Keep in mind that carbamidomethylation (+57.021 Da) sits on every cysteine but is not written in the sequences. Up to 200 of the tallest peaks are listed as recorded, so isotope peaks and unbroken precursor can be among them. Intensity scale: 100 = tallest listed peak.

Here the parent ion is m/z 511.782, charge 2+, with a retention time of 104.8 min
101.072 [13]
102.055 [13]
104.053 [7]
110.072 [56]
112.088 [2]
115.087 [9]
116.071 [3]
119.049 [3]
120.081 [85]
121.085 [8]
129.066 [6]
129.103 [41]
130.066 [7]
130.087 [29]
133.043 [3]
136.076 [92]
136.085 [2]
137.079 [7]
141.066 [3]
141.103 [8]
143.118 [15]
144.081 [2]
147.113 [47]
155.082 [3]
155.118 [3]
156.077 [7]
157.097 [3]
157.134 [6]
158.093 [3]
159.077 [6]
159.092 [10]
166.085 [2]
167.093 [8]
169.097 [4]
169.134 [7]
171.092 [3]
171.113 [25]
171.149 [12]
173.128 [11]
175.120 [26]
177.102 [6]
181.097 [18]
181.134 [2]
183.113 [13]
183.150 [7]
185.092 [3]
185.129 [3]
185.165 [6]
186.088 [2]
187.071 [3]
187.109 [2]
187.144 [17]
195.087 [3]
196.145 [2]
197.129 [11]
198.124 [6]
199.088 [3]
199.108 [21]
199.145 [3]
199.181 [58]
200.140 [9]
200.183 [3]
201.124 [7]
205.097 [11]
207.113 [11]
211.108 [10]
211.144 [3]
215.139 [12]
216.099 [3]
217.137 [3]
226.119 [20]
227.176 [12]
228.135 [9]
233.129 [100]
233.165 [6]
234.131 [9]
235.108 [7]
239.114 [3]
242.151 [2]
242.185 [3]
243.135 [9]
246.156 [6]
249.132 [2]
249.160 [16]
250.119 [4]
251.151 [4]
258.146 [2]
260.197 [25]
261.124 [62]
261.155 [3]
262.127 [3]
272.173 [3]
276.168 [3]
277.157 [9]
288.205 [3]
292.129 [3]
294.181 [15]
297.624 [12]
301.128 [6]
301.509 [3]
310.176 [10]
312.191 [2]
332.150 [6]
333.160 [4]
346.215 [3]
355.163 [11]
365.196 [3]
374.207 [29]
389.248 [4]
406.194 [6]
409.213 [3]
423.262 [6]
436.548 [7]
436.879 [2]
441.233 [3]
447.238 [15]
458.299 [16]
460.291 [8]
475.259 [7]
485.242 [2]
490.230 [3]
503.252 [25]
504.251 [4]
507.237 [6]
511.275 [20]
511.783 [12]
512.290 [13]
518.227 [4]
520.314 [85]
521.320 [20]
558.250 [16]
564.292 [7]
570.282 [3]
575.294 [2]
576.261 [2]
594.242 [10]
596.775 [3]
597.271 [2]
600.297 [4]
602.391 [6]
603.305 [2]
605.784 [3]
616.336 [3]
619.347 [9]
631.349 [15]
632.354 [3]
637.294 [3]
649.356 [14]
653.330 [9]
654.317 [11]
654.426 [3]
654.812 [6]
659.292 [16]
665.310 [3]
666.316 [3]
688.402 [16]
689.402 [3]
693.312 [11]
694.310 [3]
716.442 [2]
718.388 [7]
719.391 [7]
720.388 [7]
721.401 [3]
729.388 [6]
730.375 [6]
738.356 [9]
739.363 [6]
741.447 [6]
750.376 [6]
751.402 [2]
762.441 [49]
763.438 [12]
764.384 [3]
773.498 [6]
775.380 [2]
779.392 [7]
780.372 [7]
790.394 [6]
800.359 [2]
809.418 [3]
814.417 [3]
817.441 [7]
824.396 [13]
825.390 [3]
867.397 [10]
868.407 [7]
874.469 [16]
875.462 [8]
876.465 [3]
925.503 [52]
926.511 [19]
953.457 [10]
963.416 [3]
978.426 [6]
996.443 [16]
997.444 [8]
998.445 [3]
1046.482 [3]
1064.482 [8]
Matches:
1. PYLEPYLK: almost certain, 99%
Modifications: none
Calculated monoisotopic mass: 1021.5484 Da
Matched intensity: 38%
Observed mass: 1021.549 Da
Stretches of unproven order: none
Explained peaks: 147.113 y1 | 260.197 y2 | 423.262 y3 | 520.314 y4 | 649.356 y5 | 762.441 y6 | 925.503 y7 | 261.124 b2 | 374.207 b3 | 503.252 b4 | 129.103 y1-H2O | 130.087 y1-NH3 | 242.185 y2-H2O | 631.349 y5-H2O | 485.242 b4-H2O | 233.129 a2 | 346.215 a3 | 475.259 a4 | 511.783 p++ | 102.055 immonium E | 136.076 immonium Y | 137.079 immonium Y isotope | 234.131 a2 isotope | 262.127 b2 isotope | 504.251 b4 isotope | 512.290 p++ isotope | 521.320 y4 isotope | 632.354 y5-H2O isotope | 763.438 y6 isotope | 926.511 y7 isotope

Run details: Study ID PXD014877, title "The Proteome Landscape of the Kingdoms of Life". Sample details: organism: Gallus gallus; fraction: high-pH fraction 7. The protein sample was treated with trypsin for digestion. The fragmentation method was HCD, and the measurements were made on Q Exactive.